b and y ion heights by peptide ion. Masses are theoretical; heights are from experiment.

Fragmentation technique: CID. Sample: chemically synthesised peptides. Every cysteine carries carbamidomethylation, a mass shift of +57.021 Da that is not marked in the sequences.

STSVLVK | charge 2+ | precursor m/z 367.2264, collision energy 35
(147.113,5%) y1
(189.087,37%) b2
(229.670,1%) y4²⁺
(246.181,3%) y2
(273.186,1%) y5²⁺
(276.119,1%) b3
(323.710,2%) y6²⁺
(375.187,1%) b4
(458.334,4%) y4
(488.271,2%) b5
(545.366,100%) y5
(587.340,5%) b6
(646.413,2%) y6

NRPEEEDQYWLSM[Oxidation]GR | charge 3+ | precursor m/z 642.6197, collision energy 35
(232.140,9%) y2
(233.608,1%) y4²⁺
(249.127,1%) b4²⁺
(271.151,3%) b2
(290.150,2%) y5²⁺
(368.204,1%) b3
(378.170,1%) b6²⁺
(379.176,16%) y3
(383.189,19%) y6²⁺
(435.683,3%) b7²⁺
(464.721,17%) y7²⁺
(466.208,87%) y4
(497.247,2%) b4
(499.712,12%) b8²⁺
(579.292,69%) y5
(581.244,51%) b9²⁺
(586.264,2%) y9²⁺
(626.289,5%) b5
(650.785,1%) y10²⁺
(674.284,91%) b10²⁺
(715.306,1%) y11²⁺
(730.826,100%) b11²⁺
(755.332,5%) b6
(765.371,59%) y6
(774.342,26%) b12²⁺
(779.828,1%) y12²⁺
(828.354,7%) y13²⁺
(847.859,21%) b13²⁺
(870.359,5%) b7
(906.404,1%) y14²⁺
(928.435,12%) y7
(998.417,13%) b8
(1056.493,1%) y8
(1161.481,14%) b9
(1171.520,1%) y9
(1300.563,1%) y10
(1347.560,2%) b10
(1460.644,1%) b11

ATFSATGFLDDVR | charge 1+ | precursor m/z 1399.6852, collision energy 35
(389.214,30%) y3
(407.193,1%) b4
(478.230,2%) b5
(504.241,18%) y4
(579.277,5%) b6
(617.325,25%) y5
(636.299,7%) b7
(764.394,30%) y6
(783.367,19%) b8
(821.415,100%) y7
(896.451,14%) b9
(922.463,69%) y8
(993.500,90%) y9
(1011.478,13%) b10
(1080.532,71%) y10
(1126.505,30%) b11
(1225.573,15%) b12
(1227.600,96%) y11
(1328.648,18%) y12

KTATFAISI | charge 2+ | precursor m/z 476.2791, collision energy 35
(219.134,64%) y2
(230.150,1%) b2
(301.187,1%) b3
(310.674,2%) b6²⁺
(332.218,8%) y3
(367.216,3%) b7²⁺
(402.235,14%) b4
(403.255,10%) y4
(410.732,16%) b8²⁺
(549.303,11%) b5
(550.324,7%) y5
(620.340,14%) b6
(651.371,3%) y6
(722.408,1%) y7
(733.424,100%) b7
(820.456,32%) b8
(823.456,1%) y8

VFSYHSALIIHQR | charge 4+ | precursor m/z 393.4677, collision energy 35
(175.119,1%) y1
(185.112,1%) y4³⁺
(222.806,1%) y5³⁺
(247.144,7%) b2
(277.164,1%) y4²⁺
(284.180,1%) y7³⁺
(303.178,1%) y2
(313.191,1%) y8³⁺
(317.653,1%) b5²⁺
(333.706,1%) y5²⁺
(334.176,1%) b3
(358.877,4%) y9³⁺
(361.169,1%) b6²⁺
(413.232,2%) y10³⁺
(423.564,1%) b11³⁺
(425.767,1%) y7²⁺
(440.236,2%) y3
(442.242,100%) y11³⁺
(469.283,5%) y8²⁺
(491.265,66%) y12³⁺
(497.239,1%) b4
(509.771,1%) b9²⁺
(537.812,2%) y9²⁺
(553.320,1%) y4
(566.313,1%) b10²⁺
(619.344,1%) y10²⁺
(634.298,1%) b5
(662.860,1%) y11²⁺
(666.405,1%) y5
(721.330,1%) b6
(779.489,1%) y6
(850.526,1%) y7
(905.452,1%) b8
(1018.536,1%) b9

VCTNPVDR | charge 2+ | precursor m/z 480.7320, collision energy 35
(175.119,4%) y1
(260.106,38%) b2
(290.146,4%) y2
(351.182,1%) y6²⁺
(361.154,6%) b3
(389.214,1%) y3
(431.198,26%) y7²⁺
(475.197,1%) b4
(486.267,7%) y4
(572.250,1%) b5
(600.310,17%) y5
(671.318,2%) b6
(701.358,100%) y6
(786.345,3%) b7
(861.388,3%) y7

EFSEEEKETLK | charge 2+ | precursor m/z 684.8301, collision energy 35
(260.197,8%) y2
(277.118,5%) b2
(361.245,22%) y3
(364.150,2%) b3
(374.216,1%) y6²⁺
(438.737,4%) y7²⁺
(440.190,1%) b7²⁺
(490.287,22%) y4
(493.193,4%) b4
(503.259,5%) y8²⁺
(504.711,1%) b8²⁺
(546.775,100%) y9²⁺
(555.235,1%) b9²⁺
(611.777,7%) b10²⁺
(618.382,42%) y5
(620.309,62%) y10²⁺
(622.235,7%) b5
(747.425,39%) y6
(751.278,9%) b6
(876.467,50%) y7
(879.373,4%) b7
(1005.510,22%) y8
(1008.416,18%) b8
(1092.542,55%) y9
(1109.463,11%) b9
(1222.547,25%) b10
(1239.610,1%) y10

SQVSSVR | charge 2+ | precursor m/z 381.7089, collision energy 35
(175.119,1%) y1
(216.098,19%) b2
(224.629,1%) y4²⁺
(274.164,1%) y5²⁺
(274.187,1%) y2
(315.166,6%) b3
(338.193,1%) y6²⁺
(361.219,1%) y3
(402.198,1%) b4
(448.251,13%) y4
(489.230,1%) b5
(547.320,100%) y5
(588.299,1%) b6
(675.378,1%) y6

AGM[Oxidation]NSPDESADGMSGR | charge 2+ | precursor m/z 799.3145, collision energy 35
(232.140,2%) y2
(276.101,3%) b3
(319.172,12%) y3
(390.144,3%) b4
(450.213,3%) y4
(477.176,16%) b5
(507.234,22%) y5
(561.230,1%) y11²⁺
(574.229,1%) b6
(604.746,4%) y12²⁺
(622.261,12%) y6
(689.256,7%) b7
(693.298,11%) y7
(735.285,9%) y14²⁺
(763.796,5%) y15²⁺
(780.331,31%) y8
(818.299,5%) b8
(905.331,2%) b9
(909.373,13%) y9
(976.368,3%) b10
(1024.400,3%) y10
(1091.395,16%) b11
(1121.453,100%) y11
(1148.416,2%) b12
(1208.485,12%) y12
(1279.457,10%) b13
(1322.528,10%) y13
(1366.489,2%) b14
(1423.510,2%) b15

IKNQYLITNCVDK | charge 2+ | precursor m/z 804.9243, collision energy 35
(242.186,6%) b2
(262.140,3%) y2
(356.229,8%) b3
(361.208,4%) y3
(425.210,3%) y7²⁺
(437.263,2%) b7²⁺
(484.288,8%) b4
(521.239,14%) y4
(563.284,4%) y9²⁺
(627.313,3%) y10²⁺
(635.282,34%) y5
(647.351,20%) b5
(674.358,8%) b11²⁺
(684.335,3%) y11²⁺
(731.872,9%) b12²⁺
(736.329,100%) y6
(748.382,45%) y12²⁺
(760.435,37%) b6
(849.413,64%) y7
(873.519,45%) b7
(962.498,66%) y8
(974.567,14%) b8
(1088.610,6%) b9
(1125.561,53%) y9
(1248.641,3%) b10
(1253.620,17%) y10
(1347.709,8%) b11
(1367.662,77%) y11
(1462.736,13%) b12

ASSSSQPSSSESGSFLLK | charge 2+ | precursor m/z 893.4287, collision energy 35
(260.197,1%) y2
(333.140,1%) b4
(373.281,1%) y3
(420.173,1%) b5
(484.258,1%) y9²⁺
(520.349,2%) y4
(548.231,11%) b6
(571.290,1%) y11²⁺
(607.381,1%) y5
(619.817,2%) y12²⁺
(645.284,1%) b7
(664.403,3%) y6
(683.846,2%) y13²⁺
(727.362,1%) y14²⁺
(732.316,1%) b8
(751.435,6%) y7
(770.878,2%) y15²⁺
(814.394,4%) y16²⁺
(819.348,2%) b9
(857.910,1%) y17²⁺
(880.477,3%) y8
(906.380,1%) b10
(967.509,6%) y9
(1035.422,2%) b11
(1054.542,4%) y10
(1122.455,1%) b12
(1141.573,3%) y11
(1179.476,1%) b13
(1238.626,100%) y12
(1266.508,1%) b14
(1366.685,3%) y13
(1413.576,1%) b15
(1453.717,2%) y14
(1526.661,1%) b16
(1540.749,1%) y15
(1639.745,2%) b17

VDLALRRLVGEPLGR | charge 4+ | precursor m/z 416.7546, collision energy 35
(173.116,1%) y3²⁺
(175.119,1%) y1
(215.103,4%) b2
(221.642,13%) y4²⁺
(232.140,10%) y2
(275.508,1%) b7³⁺
(286.164,1%) y5²⁺
(313.203,1%) b8³⁺
(328.187,1%) b3
(332.870,1%) y9³⁺
(334.708,1%) b6²⁺
(345.224,5%) y3
(346.226,1%) b9³⁺
(384.904,1%) y10³⁺
(399.224,3%) b4
(408.247,3%) b11³⁺
(412.759,1%) b7²⁺
(420.751,1%) y8²⁺
(422.598,1%) y11³⁺
(440.598,3%) b12³⁺
(442.277,7%) y4
(469.301,1%) b8²⁺
(478.293,11%) b13³⁺
(497.300,1%) b14³⁺
(518.835,1%) b9²⁺
(522.314,100%) y14³⁺
(547.346,1%) b10²⁺
(571.320,1%) y5
(628.341,1%) y6
(633.394,1%) y11²⁺
(660.393,7%) b12²⁺
(668.409,1%) b6
(716.935,1%) b13²⁺
(727.410,1%) y7
(745.446,1%) b14²⁺
(840.494,1%) y8

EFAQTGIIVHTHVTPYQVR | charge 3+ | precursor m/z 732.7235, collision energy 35
(274.187,1%) y2
(277.118,3%) b2
(283.158,1%) y4²⁺
(331.685,1%) y5²⁺
(348.155,2%) b3
(382.208,1%) y6²⁺
(402.246,1%) y3
(476.214,2%) b4
(500.272,2%) y8²⁺
(550.796,6%) y9²⁺
(565.309,1%) y4
(577.262,4%) b5
(599.317,5%) b11²⁺
(619.325,11%) y10²⁺
(634.283,4%) b6
(662.362,15%) y5
(667.846,5%) b12²⁺
(668.860,25%) y11²⁺
(717.380,10%) b13²⁺
(725.402,20%) y12²⁺
(747.367,1%) b7
(763.410,18%) y6
(767.904,3%) b14²⁺
(781.944,15%) y13²⁺
(810.454,97%) y14²⁺
(816.431,1%) b15²⁺
(860.978,100%) y15²⁺
(862.478,34%) y7
(925.008,24%) y16²⁺
(959.520,2%) b9
(960.526,44%) y17²⁺
(999.537,3%) y8
(1011.526,1%) b18²⁺
(1034.060,1%) y18²⁺
(1096.579,2%) b10
(1100.585,2%) y9
(1197.626,1%) b11
(1237.644,1%) y10
(1334.685,1%) b12
(1336.712,1%) y11
(1449.796,1%) y12